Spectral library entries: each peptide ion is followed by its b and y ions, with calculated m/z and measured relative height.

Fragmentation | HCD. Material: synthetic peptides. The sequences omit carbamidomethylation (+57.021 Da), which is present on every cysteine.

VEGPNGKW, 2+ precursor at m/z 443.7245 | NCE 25
205.097 11 y1
229.118 50 b2
286.140 6 b3
301.158 4 y5++
329.669 12 y6++
333.192 2 y2
390.214 5 y3
394.190 4 y7++
497.235 1 b5
504.257 3 y4
554.257 1 b6
601.309 9 y5
658.331 100 y6
682.352 3 b7
787.373 24 y7

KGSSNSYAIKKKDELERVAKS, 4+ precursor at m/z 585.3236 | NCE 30
106.050 49 y1
137.081 3 b3++
186.124 8 b2
234.145 8 y2
280.679 4 y5++
305.182 3 y3
362.667 4 b7++
398.185 2 b8++
401.743 12 y7++
434.917 8 y11+++
466.264 20 y8++
469.925 4 b13+++
474.231 4 b5
477.616 9 y12+++
512.939 4 b14+++
515.310 12 y13+++
523.777 7 y9++
538.989 9 y14+++
550.633 7 b15+++
560.352 3 y5
561.263 23 b6
582.822 16 b11++
587.825 29 y10++
593.344 5 y15+++
622.355 5 y16+++
645.681 6 b17+++
646.870 6 b12++
651.872 44 y11++
660.369 41 y17+++
678.704 4 b18+++
689.380 18 y18+++
689.394 18 y6
702.383 43 b19+++
704.383 17 b13++
715.920 31 y12++
718.390 25 y19+++
724.326 10 b7
737.397 100 y20+++
768.904 7 b14++
772.462 14 y13++
795.363 20 b8
802.478 7 y7
807.981 22 y14++
889.512 7 y15++
908.447 12 b9
933.028 5 y16++
990.050 4 y17++
1036.542 4 b10
1046.548 5 y9
1053.071 4 b19++

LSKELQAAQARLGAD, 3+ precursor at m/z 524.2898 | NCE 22
134.045 29 y1
201.123 11 b2
205.082 12 y2
262.103 6 y3
286.176 1 b5++
301.666 3 y6++
329.218 3 b3
350.205 30 b6++
365.696 26 y7++
375.187 11 y4
385.724 69 b7++
401.214 30 y8++
421.243 71 b8++
436.733 14 y9++
458.261 4 b4
485.272 37 b9++
500.762 7 y10++
520.790 9 b10++
531.289 22 y5
557.304 1 y11++
571.345 7 b5
598.841 18 b11++
602.326 73 y6
621.826 1 y12++
655.383 11 b12++
683.894 19 b13++
685.873 16 y13++
699.404 15 b6
719.412 32 b14++
729.389 31 y14++
730.384 100 y7
770.441 21 b7
801.421 23 y8
841.478 13 b8
872.458 16 y9
969.536 1 b9

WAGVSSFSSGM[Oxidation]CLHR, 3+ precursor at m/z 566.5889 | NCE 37
175.119 100 y1
258.124 23 b2
312.178 38 y2
315.145 20 b3
395.178 4 y6++
425.262 9 y3
438.694 6 y7++
482.210 7 y8++
555.745 16 y9++
585.293 34 y4
789.349 27 y6
876.381 34 y7
963.414 47 y8
1110.482 6 y9
1197.514 8 y10

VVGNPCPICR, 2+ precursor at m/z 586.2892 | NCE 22
175.119 5 y1
199.144 36 b2
256.166 6 b3
335.150 6 y2
370.208 41 b4
401.689 46 y6++
458.710 8 y7++
467.261 4 b5
487.221 13 y8++
536.755 11 y9++
545.286 20 y4
627.292 5 b6
705.317 5 y5
802.370 100 y6
837.429 2 b8
916.413 3 y7
973.434 52 y8
997.459 2 b9

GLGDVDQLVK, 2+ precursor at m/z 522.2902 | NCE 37
147.113 33 y1
171.113 70 b2
228.134 18 b3
246.181 24 y2
343.161 29 b4
351.213 1 y6++
359.265 23 y3
442.230 2 b5
487.324 24 y4
557.257 1 b6
602.351 36 y5
701.419 35 y6
816.446 15 y7
873.468 100 y8

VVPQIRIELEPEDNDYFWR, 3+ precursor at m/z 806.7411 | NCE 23
175.119 4 y1
199.144 27 b2
361.198 3 y2
508.267 2 y3
589.351 7 b10++
621.265 69 y9++
671.330 6 y4
685.786 3 y10++
786.357 2 y5
900.400 4 y6
941.442 1 y14++
997.984 5 y15++
1015.427 5 y7
1048.651 2 b9
1110.540 100 y17++
1122.552 2 b18++
1144.469 1 y8
1177.694 15 b10
1241.522 18 y9

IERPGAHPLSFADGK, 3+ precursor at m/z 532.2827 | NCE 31
147.113 9 y1
204.134 67 y2
243.134 2 b2
312.677 1 b6++
319.161 9 y3
381.206 39 b7++
390.198 8 y4
399.235 11 b3
417.721 51 y8++
429.733 13 b8++
486.275 16 b9++
529.791 16 b10++
537.267 9 y5
553.309 2 b5
598.807 4 y12++
603.325 6 b11++
638.844 9 b12++
676.857 1 y13++
696.357 45 b13++
724.868 6 b14++
737.383 22 y7
741.378 3 y14++
761.405 100 b7
834.436 36 y8
858.458 1 b8
971.542 2 b9

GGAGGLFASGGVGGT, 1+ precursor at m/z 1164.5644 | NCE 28
243.109 3 b4
300.130 5 b5
333.177 4 y4
390.198 4 y5
413.214 23 b6
447.220 12 y6
534.252 34 y7
560.283 31 b7
605.289 57 y8
631.320 61 b8
718.352 47 b9
752.357 48 y9
775.373 17 b10
832.395 33 b11
865.441 6 y10
922.463 5 y11
931.463 100 b12
979.484 15 y12
988.485 29 b13
1045.506 21 b14
1050.521 7 y13

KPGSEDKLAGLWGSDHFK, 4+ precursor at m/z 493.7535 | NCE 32
147.113 18 y1
226.155 6 b2
294.181 14 y2
317.153 5 y5++
345.664 10 y6++
428.231 9 b12+++
428.232 9 b8++
431.240 15 y3
438.704 11 y7++
463.751 4 b9++
492.261 17 b10++
523.756 5 y9++
546.267 9 y4
548.803 23 b11++
559.275 9 y10++
609.300 5 b17+++
614.278 16 b6
615.304 15 y17+++
633.299 18 y5
670.354 7 b13++
690.321 100 y6
742.373 13 b7
855.457 9 b8
876.400 27 y7
983.516 4 b10
1046.505 5 y9
1117.542 4 y10

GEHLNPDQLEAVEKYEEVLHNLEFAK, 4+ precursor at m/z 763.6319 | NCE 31
147.113 34 y1
183.113 5 y3++
187.071 3 b2
218.150 21 y2
219.111 4 b4++
324.130 100 b3
324.659 5 b6++
365.218 34 y3
382.172 22 b7++
429.727 45 y7++
437.214 51 b4
446.201 40 b8++
486.269 22 y8++
494.261 18 y4
502.743 30 b9++
535.803 5 y9++
540.619 6 y13+++
551.257 91 b5
567.265 22 b10++
583.633 4 y14+++
600.325 7 y10++
602.783 20 b11++
607.345 14 y5
616.656 11 y15+++
640.335 25 y16+++
652.318 4 b12++
683.349 11 y17+++
721.044 8 y18+++
721.388 64 y6
746.378 30 y12++
763.337 21 b7
777.713 6 b20+++
810.425 34 y13++
815.728 5 b21+++
834.423 59 y21+++
853.422 7 b22+++
858.447 50 y7
872.438 23 y22+++
874.946 62 y14++
891.396 57 b8
896.436 11 b23+++
924.481 31 y15++
945.459 9 b24+++
959.999 46 y16++
971.531 18 y8
991.461 15 b17++
1004.480 17 b9
1024.520 66 y17++
1040.995 13 b18++
1070.599 8 y9
1081.062 20 y18++
1097.537 9 b19++
1133.522 15 b10
1199.642 7 y10
1204.559 14 b11
1251.132 6 y21++
1303.628 11 b12
1328.684 7 y11
1432.670 6 b13
1491.748 9 y12

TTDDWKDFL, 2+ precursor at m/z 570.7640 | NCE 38
132.102 69 y1
203.103 100 b2
279.170 21 y2
412.203 18 y6++
433.157 21 b4
522.292 98 y4
619.236 7 b5
708.372 34 y5
823.398 17 y6
862.358 25 b7
938.425 24 y7

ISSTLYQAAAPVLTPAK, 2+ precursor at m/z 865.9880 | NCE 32
147.113 13 y1
201.123 20 b2
218.150 9 y2
288.155 3 b3
315.203 100 y3
389.203 37 b4
416.250 41 y4
502.287 12 b5
529.334 17 y5
628.403 1 y6
665.350 5 b6
725.456 71 y7
793.409 3 b7
796.493 34 y8
864.446 2 b8
867.530 47 y9
935.483 2 b9
938.567 57 y10
1006.520 1 b10
1066.625 35 y11
1229.689 44 y12
1342.773 7 y13
1443.821 2 y14
1530.853 1 y15